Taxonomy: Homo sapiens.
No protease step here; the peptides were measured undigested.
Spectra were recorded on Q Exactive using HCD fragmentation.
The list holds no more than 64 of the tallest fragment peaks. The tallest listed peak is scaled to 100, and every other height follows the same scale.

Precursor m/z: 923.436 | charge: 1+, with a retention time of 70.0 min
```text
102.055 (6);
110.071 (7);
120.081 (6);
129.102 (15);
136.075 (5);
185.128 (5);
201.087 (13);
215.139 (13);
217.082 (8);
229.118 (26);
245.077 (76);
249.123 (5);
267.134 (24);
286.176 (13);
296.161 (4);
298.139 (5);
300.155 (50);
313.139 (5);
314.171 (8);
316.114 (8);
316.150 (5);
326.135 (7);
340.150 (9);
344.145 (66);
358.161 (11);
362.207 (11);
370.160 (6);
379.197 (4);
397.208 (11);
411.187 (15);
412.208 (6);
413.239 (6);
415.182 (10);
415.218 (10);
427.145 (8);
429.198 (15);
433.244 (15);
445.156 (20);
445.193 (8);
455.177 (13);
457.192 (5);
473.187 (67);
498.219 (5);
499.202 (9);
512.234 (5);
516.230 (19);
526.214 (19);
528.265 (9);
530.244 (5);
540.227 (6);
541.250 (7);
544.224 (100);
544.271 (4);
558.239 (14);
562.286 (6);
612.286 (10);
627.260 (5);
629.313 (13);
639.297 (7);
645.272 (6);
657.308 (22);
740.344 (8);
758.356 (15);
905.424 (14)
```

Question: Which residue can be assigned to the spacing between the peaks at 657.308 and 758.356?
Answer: The difference is 101.048, which corresponds to threonine (T), residue mass 101.048.

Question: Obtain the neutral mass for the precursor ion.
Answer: Taking the proton mass 1.00728 off the m/z and then multiplying by 1 gives 922.429 Da.

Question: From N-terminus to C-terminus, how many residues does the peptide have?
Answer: It contains 8 residues.

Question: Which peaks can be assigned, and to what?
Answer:
- y2, 267.13
- b2, 245.08
- b3, 344.15
- b4, 473.19
- b5, 544.22
- b6, 657.31
- b7, 758.36
- y2-H2O, 249.12
- y3-H2O, 362.21
- y4-H2O, 433.24
- y5-H2O, 562.29
- b4-H2O, 455.18
- b5-H2O, 526.21
- b6-H2O, 639.30
- b7-H2O, 740.34
- a2, 217.08
- a3, 316.15
- a4, 445.19
- a5, 516.23
- a6, 629.31
- p-H2O, 905.42
- internal AL, 185.13
- internal EA, 201.09
- internal LT, 215.14
- internal EV, 229.12
- internal ALT, 286.18
- internal EAL-H2O, 296.16
- internal VEA, 300.16
- internal EAL, 314.17
- internal EVE-H2O, 340.15
- internal EVE, 358.16
- internal VEAL, 413.24
- internal EALT, 415.22
- internal EVEA, 429.20
- Imm-E, 102.06
- Imm-F, 120.08

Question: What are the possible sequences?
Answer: DEVEALTF
Estimated confidence: high

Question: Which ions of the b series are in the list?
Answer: b2, b3, b4, b5, b6 and b7.

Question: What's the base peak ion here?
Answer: mz=544.224; ion=b5; description=the first 5 residues (DEVEA), charge 1+

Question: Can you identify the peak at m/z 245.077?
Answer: The peak at m/z 245.077 is assigned to b2, which represents the first 2 residues (DE), charge 1+.

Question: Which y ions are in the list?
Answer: y2.